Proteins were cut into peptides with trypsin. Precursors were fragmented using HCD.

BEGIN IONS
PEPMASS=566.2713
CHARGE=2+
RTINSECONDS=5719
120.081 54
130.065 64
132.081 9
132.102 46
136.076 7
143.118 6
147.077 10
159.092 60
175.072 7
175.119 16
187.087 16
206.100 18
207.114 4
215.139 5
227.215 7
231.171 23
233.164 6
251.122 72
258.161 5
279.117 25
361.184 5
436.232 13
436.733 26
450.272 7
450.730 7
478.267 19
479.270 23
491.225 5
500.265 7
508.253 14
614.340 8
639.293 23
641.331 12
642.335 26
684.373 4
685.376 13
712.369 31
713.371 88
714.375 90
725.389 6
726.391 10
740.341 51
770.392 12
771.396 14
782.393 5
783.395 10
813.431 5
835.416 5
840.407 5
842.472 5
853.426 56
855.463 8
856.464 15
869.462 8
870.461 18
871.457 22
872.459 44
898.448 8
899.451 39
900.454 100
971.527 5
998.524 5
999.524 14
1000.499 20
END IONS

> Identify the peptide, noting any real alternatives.
MFLTMFGER
P(correct): 99%

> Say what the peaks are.
251.122 [a2], 853.426 [y7], 120.081 [imm F], 740.341 [y6], 279.117 [b2], 639.293 [y5], 1000.499 [y8], 175.119 [y1], 508.253 [y4], 361.184 [y3], 835.416 [y7-H2O], 491.225 [y4-NH3]

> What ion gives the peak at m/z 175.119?
The signal at m/z 175.119 corresponds to y1, namely the last residue (R), charge 1+.